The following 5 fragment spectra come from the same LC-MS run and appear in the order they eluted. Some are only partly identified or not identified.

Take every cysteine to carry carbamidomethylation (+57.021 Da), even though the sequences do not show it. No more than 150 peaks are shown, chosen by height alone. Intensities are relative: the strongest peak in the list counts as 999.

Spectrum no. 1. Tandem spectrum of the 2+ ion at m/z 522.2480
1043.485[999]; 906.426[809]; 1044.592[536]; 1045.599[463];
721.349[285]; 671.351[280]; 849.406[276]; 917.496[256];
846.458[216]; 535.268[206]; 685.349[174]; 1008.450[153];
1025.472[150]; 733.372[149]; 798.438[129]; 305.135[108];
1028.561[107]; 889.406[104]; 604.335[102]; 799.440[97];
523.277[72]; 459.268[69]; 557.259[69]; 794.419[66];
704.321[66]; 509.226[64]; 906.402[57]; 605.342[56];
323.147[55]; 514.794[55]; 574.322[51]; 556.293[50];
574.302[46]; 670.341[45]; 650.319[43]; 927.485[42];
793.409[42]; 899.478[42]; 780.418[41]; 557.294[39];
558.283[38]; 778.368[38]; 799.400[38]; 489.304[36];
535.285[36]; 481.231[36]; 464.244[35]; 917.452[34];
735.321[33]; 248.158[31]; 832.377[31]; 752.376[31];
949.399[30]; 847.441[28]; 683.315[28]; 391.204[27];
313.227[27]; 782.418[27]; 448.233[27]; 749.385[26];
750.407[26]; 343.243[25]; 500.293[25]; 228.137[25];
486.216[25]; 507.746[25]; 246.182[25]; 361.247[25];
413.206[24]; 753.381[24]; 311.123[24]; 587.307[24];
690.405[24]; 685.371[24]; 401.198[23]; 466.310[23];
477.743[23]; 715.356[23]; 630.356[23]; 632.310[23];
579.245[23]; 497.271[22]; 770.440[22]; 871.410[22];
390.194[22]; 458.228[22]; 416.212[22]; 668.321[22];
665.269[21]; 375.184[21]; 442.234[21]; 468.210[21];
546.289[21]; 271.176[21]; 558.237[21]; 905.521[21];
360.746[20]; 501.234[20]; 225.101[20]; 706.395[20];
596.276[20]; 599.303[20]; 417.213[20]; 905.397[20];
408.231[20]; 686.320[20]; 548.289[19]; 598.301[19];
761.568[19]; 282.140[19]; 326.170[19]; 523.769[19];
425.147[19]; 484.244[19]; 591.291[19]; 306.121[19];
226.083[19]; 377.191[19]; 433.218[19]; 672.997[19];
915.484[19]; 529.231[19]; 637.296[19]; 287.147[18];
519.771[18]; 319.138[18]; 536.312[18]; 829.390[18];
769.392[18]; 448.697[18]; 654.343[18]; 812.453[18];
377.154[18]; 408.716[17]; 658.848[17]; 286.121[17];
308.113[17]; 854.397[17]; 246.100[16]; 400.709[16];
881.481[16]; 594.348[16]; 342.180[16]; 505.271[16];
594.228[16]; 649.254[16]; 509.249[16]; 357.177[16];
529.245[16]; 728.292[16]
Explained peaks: 448.233: y3 +CLR; 535.268: y4 +S; 721.349: y5 +W; 849.406: y6 +Q; 906.426: y7 +G; 323.147: b3 +HGQ; 509.226: b4 +W; 271.176: y2-17; 704.321: y5-17; 832.377: y6-17; 889.406: y7-17; 305.135: b3-18; 306.121: b3-17; 481.231: a4; 1043.485: precursor
What it could be: {"HGQWSCLR": "99%"}
Modifications: only the fixed ones | Bond coverage: 5 of 7 | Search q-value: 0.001

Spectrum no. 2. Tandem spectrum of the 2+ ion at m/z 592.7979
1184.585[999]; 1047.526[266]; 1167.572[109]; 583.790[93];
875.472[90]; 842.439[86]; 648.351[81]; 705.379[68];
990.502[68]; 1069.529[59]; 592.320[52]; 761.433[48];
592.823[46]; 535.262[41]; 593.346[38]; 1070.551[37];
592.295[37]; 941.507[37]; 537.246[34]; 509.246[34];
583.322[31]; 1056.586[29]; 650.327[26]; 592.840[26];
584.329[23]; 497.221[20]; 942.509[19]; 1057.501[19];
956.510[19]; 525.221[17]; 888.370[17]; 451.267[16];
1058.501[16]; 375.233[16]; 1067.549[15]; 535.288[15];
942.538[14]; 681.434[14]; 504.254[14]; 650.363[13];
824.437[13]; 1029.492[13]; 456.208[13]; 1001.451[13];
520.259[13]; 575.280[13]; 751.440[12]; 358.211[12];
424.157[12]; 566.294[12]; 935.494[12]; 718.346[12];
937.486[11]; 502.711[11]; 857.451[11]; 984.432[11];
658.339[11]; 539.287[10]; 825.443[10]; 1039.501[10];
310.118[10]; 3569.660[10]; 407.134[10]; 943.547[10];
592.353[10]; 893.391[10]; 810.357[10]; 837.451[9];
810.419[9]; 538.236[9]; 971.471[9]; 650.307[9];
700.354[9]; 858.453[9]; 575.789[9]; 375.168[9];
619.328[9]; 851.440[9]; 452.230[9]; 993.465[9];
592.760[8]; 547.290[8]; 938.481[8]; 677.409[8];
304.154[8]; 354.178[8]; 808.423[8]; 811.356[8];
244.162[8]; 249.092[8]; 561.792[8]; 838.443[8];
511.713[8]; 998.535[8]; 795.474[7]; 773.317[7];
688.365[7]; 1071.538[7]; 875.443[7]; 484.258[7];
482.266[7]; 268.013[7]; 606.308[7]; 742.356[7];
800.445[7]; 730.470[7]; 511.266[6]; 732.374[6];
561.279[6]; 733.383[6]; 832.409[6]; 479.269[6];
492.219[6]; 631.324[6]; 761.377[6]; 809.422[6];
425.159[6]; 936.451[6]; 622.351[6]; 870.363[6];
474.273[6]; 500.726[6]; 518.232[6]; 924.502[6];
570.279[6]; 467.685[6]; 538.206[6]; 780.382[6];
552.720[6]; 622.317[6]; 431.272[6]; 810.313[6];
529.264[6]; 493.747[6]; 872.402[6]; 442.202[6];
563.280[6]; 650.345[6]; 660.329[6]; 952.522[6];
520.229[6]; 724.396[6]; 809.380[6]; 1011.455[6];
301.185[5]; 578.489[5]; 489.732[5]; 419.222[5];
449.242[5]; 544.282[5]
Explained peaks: 375.233: y3 +TVR; 535.262: y4 +C; 648.351: y5 +L; 761.433: y6 +I; 875.472: y7 +N; 990.502: y8 +D; 1047.526: y9 +G; 310.118: b3 +HGD; 424.157: b4 +N; 537.246: b5 +I; 650.327: b6 +L; 810.357: b7 +C; 456.208: b8^2 +T; 358.211: y3-17; 518.232: y4-17; 631.324: y5-17; 857.451: y7-18; 407.134: b4-17; 893.391: b8-18; 993.465: b9-17; 497.221: b9-17^2; 509.246: a5; 583.790: precursor-18^2; 1184.585: precursor; 375.168: int. LCT; 425.159: b4 M+1; 811.356: b7 M+1; 858.453: y7-18 M+1
What it could be: {"HGDNILCTVR": "99%"}
Modifications: only the fixed ones | Bond coverage: 8 of 9 | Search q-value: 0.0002

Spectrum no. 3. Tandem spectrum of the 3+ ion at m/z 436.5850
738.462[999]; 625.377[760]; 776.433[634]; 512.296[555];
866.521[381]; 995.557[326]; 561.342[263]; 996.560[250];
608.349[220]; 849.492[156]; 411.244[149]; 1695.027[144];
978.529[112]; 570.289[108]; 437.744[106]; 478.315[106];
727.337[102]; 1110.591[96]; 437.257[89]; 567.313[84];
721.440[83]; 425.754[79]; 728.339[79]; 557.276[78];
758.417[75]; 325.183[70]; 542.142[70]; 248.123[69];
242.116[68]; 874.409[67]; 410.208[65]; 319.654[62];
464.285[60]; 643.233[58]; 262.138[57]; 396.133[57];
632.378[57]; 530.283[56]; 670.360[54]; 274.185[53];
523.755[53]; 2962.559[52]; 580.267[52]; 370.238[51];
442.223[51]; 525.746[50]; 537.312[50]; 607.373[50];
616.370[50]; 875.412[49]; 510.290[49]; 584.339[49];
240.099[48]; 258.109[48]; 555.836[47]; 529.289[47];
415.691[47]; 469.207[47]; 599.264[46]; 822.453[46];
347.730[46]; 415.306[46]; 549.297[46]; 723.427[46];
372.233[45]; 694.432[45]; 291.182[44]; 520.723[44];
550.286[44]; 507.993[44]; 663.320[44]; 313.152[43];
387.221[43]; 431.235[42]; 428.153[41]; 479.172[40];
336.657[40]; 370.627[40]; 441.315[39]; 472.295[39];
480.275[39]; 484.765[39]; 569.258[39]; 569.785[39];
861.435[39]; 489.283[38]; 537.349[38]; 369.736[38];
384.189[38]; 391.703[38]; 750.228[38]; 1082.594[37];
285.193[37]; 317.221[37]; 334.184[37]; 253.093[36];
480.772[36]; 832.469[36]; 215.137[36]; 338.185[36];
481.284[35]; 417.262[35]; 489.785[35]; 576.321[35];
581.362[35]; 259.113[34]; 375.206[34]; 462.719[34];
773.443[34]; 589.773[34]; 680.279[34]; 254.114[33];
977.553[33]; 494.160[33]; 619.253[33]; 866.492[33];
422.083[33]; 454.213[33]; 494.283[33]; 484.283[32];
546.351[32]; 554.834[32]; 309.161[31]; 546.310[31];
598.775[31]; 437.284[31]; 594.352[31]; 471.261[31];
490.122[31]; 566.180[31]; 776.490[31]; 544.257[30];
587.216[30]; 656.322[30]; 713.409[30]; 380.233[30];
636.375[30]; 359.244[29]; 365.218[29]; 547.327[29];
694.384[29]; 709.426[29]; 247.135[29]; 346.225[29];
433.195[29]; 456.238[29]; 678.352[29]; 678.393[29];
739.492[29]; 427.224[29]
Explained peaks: 274.185: y2 +VR; 411.244: y3 +H; 512.296: y4 +T; 625.377: y5 +L; 738.462: y6 +L; 369.736: y6^2; 866.521: y7 +Q; 995.557: y8 +E; 554.834: y9^2 +I; 442.223: b5; 570.289: b6 +Q; 567.313: b11^2; 494.283: y4-18; 607.373: y5-18; 608.349: y5-17; 721.440: y6-17; 849.492: y7-17; 977.553: y8-18; 978.529: y8-17; 489.283: y8-18^2; 546.310: y9-17^2; 215.137: int. LT; 240.099: int. EQ-18; 258.109: int. EQ; 338.185: int. THV; 489.785: y8-18^2 M+1; 996.560: y8 M+1
What it could be: {"AGAIEQLLTHVR": "99%"}
Modifications: none | Bond coverage: 9 of 11 | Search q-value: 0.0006

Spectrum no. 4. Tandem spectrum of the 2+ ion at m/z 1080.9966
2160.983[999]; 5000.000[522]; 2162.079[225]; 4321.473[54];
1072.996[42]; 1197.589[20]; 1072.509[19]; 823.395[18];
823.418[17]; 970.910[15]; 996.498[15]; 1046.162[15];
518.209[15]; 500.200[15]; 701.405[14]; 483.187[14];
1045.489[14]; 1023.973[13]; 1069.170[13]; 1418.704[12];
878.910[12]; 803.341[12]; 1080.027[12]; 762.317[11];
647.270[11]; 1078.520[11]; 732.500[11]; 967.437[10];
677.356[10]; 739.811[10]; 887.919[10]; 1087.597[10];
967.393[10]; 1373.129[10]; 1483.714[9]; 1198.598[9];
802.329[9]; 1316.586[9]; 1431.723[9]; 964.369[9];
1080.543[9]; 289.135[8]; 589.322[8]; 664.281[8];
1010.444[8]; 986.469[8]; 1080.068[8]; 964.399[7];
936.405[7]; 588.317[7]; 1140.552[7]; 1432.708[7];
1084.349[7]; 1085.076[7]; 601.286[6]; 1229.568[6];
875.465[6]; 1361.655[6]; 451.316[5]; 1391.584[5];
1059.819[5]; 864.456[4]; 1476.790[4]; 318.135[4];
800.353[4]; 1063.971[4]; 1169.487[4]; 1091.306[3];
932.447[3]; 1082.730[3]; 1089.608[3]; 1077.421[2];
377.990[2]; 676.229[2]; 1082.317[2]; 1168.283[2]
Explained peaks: 588.317: y5; 701.405: y6 +L; 864.456: y7 +Y; 1140.552: y9 +FE; 1197.589: y10 +G; 664.281: b6; 964.399: b8 +HY; 878.910: y14-17^2; 289.135: a3; 936.405: a8; 2160.983: precursor; 1198.598: y10 M+1
What it could be: {"MANAEFHYGFEYLGIQDR": "30%", "MANAEFHYGFEYLGLQDR": "30%"}
These differ only by I and L, which have the same mass.

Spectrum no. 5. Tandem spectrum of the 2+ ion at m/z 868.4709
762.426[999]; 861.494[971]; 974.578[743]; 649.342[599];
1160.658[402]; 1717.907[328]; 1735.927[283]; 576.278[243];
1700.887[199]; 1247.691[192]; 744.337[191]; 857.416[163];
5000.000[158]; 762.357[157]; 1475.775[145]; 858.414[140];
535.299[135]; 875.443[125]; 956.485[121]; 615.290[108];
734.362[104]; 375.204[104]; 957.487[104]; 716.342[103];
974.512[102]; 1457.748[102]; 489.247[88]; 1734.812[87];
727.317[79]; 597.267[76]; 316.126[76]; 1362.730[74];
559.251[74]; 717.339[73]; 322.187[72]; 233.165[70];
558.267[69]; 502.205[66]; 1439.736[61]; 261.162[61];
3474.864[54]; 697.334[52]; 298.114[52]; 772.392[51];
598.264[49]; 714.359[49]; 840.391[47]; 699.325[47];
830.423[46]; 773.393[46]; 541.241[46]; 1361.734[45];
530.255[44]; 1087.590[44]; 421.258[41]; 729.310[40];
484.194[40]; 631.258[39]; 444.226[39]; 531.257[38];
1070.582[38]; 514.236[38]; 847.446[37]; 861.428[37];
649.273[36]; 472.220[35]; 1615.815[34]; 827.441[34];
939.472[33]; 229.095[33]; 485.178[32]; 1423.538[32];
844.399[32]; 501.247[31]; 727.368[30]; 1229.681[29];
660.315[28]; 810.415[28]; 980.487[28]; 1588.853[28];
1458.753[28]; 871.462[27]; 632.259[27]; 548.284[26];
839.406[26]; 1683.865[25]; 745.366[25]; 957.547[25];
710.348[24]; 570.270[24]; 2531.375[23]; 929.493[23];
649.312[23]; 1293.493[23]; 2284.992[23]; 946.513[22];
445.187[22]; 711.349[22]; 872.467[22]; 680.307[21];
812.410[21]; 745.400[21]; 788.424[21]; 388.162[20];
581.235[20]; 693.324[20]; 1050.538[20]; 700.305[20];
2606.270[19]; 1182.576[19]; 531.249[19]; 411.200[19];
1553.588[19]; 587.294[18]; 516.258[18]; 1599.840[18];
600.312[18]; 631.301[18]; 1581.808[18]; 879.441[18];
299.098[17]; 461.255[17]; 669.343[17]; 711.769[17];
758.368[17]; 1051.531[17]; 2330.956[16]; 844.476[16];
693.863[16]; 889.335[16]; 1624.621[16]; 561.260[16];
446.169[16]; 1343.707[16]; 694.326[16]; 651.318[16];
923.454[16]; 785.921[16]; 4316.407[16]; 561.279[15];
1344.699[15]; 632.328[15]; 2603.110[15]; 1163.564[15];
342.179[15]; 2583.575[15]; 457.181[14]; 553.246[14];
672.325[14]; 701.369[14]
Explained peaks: 322.187: y2 +FR; 421.258: y3 +V; 535.299: y4 +N; 649.342: y5 +N; 762.426: y6 +I; 861.494: y7 +V; 974.578: y8 +L; 1160.658: y9 +W; 1247.691: y10 +S; 1361.734: y11 +N; 1475.775: y12 +N; 1588.853: y13 +I; 261.162: b2 +FI; 375.204: b3 +N; 489.247: b4 +N; 576.278: b5 +S; 762.357: b6 +W; 875.443: b7 +L; 974.512: b8 +V; 1087.590: b9 +I; 745.400: y6-17; 844.476: y7-17; 957.547: y8-17; 1229.681: y10-18; 472.220: b4-17; 558.267: b5-18; 559.251: b5-17; 233.165: a2; 461.255: a4; 548.284: a5; 734.362: a6; 847.446: a7; 946.513: a8; 1735.927: precursor; 229.095: int. NN; 298.114: int. NNS-18; 316.126: int. NNS; 342.179: int. INN; 388.162: int. NSW; 501.247: int. NSWL; 502.205: int. NNSW; 1362.730: y11 M+1
What it could be: {"FINNSWLVINNVFR": "99%"}
Modifications: none | Bond coverage: 12 of 13 | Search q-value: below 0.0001

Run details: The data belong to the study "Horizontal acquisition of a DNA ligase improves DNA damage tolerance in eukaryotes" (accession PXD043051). Taxon: Adineta vaga. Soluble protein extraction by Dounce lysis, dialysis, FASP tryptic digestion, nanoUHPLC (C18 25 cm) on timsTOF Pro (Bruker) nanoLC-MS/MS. Experimental condition: material: whole animal soluble protein extract. The peptides come from proteins digested with trypsin. Run on timsTOF Pro.